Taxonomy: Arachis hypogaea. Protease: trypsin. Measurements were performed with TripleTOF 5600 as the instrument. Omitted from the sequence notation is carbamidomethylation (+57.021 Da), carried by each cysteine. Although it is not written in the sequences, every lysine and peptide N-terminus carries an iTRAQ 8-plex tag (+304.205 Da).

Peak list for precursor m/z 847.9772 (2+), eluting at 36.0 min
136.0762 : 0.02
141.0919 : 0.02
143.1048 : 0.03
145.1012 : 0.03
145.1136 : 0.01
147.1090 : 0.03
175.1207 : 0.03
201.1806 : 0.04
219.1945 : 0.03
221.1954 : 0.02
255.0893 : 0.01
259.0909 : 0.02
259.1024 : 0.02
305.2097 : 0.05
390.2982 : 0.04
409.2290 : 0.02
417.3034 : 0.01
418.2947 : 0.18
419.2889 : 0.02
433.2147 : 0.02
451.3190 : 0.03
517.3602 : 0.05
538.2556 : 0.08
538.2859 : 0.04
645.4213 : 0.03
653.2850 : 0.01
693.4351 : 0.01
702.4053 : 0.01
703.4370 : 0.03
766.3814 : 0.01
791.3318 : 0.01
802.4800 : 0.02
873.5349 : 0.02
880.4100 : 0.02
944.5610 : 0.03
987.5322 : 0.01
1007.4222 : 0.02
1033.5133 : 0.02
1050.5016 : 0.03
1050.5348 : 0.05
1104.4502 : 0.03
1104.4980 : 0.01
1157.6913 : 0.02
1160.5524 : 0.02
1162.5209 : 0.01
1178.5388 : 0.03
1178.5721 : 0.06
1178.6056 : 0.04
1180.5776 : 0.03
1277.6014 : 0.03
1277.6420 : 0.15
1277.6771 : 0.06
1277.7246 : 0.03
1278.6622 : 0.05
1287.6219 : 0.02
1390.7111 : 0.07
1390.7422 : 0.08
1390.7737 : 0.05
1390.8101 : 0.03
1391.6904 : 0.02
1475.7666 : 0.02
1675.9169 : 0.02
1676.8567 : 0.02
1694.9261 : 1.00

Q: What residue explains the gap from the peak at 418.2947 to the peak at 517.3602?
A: The spacing of 99.0655 matches valine (V), whose residue mass is 99.0684.

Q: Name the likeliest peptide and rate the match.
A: IVQGLNIDEFSR [0.99]

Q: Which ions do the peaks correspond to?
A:
m/z 175.12: y1
m/z 305.21: cleaved tag
m/z 390.30: a1
m/z 418.29: b1
m/z 517.36: b2
m/z 538.26: y4
m/z 645.42: b3
m/z 653.29: y5
m/z 766.38: y6
m/z 880.41: y7
m/z 1050.53: y9
m/z 1157.69: b8
m/z 1160.55: y10-H2O
m/z 1178.57: y10
m/z 1277.64: y11
m/z 1694.93: p

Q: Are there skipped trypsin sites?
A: No, none.

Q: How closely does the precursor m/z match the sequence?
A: Against the calculated m/z of 847.9726, the error is +5.5 ppm.

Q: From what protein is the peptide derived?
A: Malate dehydrogenase (Ahy_A09g043413, A0A445BI73), residues 299 to 310.